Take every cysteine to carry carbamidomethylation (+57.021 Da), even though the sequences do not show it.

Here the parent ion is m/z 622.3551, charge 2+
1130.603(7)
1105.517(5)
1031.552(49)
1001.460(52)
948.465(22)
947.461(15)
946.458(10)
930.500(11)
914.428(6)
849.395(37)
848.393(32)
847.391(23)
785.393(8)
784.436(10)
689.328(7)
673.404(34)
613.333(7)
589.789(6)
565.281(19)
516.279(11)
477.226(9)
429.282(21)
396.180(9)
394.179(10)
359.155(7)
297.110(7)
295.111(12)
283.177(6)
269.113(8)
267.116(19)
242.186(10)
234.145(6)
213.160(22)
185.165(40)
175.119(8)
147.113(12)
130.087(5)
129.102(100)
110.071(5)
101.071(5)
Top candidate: IVTEQPFPGKK
Match confidence: 0.99
Modifications: none; Calculated monoisotopic mass: 1242.6972 Da; Precursor error: -1.3 ppm; Bond coverage: 5 of 10; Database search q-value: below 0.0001; Measured neutral mass: 1242.696 Da; Order taken from the database: I1-V2, E4-Q5, P6-F7, P8-K10
What each peak is: y1-H2O 129.102 | y9 1031.552 | a2 185.165 | y6 673.404 | b2 213.160 | y4 429.282 | y1 147.113 | y9++ 516.279 | y8 930.500 | y7-NH3 784.436 | internal-TEQ 359.155 | internal-PGK 283.177 | y1-NH3 130.087 | immonium Q 101.071

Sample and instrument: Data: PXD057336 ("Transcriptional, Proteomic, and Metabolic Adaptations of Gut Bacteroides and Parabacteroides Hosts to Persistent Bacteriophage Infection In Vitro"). Protease used: trypsin. Fragmentation by HCD; spectra measured on Orbitrap Exploris 480.